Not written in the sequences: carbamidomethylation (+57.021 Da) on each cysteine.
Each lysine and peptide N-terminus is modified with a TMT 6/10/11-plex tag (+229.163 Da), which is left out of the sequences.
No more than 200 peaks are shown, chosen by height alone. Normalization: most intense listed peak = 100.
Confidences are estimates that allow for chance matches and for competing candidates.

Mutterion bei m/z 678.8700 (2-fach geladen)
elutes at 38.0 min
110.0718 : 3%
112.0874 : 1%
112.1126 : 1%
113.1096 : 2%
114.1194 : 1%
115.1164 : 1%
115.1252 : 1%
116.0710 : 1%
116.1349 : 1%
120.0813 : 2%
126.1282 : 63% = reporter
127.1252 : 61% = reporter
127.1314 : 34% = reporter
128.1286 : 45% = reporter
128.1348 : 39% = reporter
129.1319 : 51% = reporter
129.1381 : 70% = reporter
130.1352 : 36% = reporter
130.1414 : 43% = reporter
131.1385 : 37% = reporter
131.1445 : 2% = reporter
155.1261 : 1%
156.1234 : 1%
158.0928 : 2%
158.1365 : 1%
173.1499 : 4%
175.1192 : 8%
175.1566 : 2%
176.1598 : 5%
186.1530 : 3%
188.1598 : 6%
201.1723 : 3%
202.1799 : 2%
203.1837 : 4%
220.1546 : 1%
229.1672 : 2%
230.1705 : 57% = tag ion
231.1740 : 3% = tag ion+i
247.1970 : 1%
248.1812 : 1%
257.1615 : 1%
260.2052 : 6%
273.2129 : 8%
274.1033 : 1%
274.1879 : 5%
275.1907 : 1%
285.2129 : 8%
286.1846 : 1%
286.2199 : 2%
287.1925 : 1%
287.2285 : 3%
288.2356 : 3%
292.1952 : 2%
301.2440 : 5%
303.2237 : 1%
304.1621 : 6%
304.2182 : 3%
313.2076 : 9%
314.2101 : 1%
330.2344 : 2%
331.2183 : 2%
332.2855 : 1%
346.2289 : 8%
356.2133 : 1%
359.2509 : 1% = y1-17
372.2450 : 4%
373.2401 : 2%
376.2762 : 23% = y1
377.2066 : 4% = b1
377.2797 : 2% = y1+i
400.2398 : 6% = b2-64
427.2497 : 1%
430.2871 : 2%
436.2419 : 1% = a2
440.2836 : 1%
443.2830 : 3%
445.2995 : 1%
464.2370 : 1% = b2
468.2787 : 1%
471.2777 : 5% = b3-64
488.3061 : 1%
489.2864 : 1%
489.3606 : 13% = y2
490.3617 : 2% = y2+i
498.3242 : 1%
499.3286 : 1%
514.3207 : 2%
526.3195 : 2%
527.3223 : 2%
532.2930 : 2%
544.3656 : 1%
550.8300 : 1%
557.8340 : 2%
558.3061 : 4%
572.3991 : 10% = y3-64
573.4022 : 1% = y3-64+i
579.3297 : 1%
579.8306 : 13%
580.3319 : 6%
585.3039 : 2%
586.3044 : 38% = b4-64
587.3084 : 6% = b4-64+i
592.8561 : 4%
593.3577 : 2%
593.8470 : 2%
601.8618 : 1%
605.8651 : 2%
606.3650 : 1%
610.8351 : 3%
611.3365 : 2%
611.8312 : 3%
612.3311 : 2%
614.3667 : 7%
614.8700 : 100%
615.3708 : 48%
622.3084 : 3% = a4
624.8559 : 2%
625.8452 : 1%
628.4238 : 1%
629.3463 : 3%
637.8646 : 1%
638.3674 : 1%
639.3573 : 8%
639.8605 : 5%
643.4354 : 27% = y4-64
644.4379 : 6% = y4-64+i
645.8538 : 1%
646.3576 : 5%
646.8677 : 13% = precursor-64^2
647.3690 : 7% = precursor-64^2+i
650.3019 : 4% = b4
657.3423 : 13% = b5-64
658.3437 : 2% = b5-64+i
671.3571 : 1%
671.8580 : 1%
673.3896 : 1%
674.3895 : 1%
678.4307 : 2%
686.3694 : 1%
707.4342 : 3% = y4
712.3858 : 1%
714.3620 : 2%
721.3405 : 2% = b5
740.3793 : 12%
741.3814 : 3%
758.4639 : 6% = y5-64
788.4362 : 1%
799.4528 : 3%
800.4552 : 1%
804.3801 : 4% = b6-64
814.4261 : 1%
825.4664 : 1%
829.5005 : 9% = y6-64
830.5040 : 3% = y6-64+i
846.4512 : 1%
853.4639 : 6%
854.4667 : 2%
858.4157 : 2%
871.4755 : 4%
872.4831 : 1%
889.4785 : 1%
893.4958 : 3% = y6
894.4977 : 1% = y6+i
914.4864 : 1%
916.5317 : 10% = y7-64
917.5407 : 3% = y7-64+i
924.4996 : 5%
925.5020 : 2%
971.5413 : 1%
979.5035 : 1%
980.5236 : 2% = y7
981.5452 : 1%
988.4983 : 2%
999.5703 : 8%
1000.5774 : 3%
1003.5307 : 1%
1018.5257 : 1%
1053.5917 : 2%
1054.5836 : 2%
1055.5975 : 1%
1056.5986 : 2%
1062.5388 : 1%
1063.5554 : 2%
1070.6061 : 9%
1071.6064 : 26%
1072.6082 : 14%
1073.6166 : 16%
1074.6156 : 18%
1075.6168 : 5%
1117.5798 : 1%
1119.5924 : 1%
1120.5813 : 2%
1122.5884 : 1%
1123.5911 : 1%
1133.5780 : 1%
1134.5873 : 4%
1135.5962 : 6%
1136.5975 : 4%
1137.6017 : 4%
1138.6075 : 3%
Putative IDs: {"M[Oxidation]SADAM[Oxidation]LK": 0.90}
PTMs: oxidation on M1 and oxidation on M6; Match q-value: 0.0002; Species: Mus musculus; Observed mass: 1355.725 Da; Order not shown by the fragments: A3-D4

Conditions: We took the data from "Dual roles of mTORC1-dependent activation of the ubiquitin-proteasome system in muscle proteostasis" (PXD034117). Sample from Mus musculus. Sample conditions: material: skeletal muscle. For digestion, trypsin was used. The instrument in this experiment was Q Exactive HF.